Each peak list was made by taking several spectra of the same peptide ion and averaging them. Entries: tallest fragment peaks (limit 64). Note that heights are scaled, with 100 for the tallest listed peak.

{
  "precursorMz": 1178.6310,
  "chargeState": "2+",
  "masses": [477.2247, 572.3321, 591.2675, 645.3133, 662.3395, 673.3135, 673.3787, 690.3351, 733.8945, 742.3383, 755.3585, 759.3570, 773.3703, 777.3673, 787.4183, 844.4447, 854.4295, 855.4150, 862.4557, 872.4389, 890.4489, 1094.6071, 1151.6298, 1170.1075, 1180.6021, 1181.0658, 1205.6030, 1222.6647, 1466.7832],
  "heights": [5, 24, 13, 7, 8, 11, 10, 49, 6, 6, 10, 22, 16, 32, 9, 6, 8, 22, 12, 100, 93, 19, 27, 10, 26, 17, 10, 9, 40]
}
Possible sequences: {"FLDTNVSIPFAGPPLNTPSLQK": 0.99}
Elemental formula: C109H170N26O32
Calculated monoisotopic mass: 2355.2474 Da
Residues the ladder does not order: F1-T4, P9-F10, P13-L15, P18-K22
Annotated peaks:
572.33: y5
673.38: y6
787.42: y7
1094.61: y10
1151.63: y11
1222.66: y12
1466.78: y14
733.89: y14^2
477.22: b4
591.27: b5
690.34: b6
777.37: b7
890.45: b8
1205.60: b11
673.31: b6-NH3
759.36: b7-H2O
872.44: b8-H2O
662.34: a6
862.46: a8
1170.11: precursor-NH3^2

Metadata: The sample originates from Zea mays. Acquired with CID fragmentation.